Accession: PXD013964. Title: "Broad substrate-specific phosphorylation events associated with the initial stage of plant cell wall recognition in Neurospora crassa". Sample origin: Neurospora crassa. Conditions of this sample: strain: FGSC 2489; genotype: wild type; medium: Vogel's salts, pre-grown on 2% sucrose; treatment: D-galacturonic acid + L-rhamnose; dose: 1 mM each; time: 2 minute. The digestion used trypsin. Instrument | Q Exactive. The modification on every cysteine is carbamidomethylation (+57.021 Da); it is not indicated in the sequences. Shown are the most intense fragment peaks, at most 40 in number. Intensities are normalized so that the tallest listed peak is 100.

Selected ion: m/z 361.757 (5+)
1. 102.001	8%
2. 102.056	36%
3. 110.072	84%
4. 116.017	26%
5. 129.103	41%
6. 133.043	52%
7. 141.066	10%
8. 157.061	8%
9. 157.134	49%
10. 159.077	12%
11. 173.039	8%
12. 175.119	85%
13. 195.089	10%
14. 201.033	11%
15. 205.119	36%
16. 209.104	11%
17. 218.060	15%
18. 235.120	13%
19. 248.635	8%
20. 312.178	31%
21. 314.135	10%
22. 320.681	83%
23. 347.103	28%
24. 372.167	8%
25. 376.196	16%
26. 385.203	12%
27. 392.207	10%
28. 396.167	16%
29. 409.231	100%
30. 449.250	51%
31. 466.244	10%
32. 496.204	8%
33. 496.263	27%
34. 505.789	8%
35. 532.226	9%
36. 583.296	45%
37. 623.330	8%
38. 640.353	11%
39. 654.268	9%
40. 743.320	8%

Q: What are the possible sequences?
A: CGELGHHAEACSSPHR
Confidence in the match: very high, 99%

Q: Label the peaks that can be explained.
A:
- immonium E, 102.06
- immonium H, 110.07
- a1, 133.04
- y1, 175.12
- int GH, 195.09
- y3 2+, 205.12
- int HA, 209.10
- b2, 218.06
- int PH, 235.12
- y4 2+, 248.64
- y2, 312.18
- b3, 347.10
- y6 2+, 372.17
- y3-NH3, 392.21
- b7 2+, 396.17
- y3, 409.23
- b9 2+, 496.20
- y4, 496.26
- y5, 583.30
- b6, 654.27
- y6, 743.32

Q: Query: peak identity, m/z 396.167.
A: m/z 396.167: b7 2+, the first 7 residues (CGELGHH), charge 2+.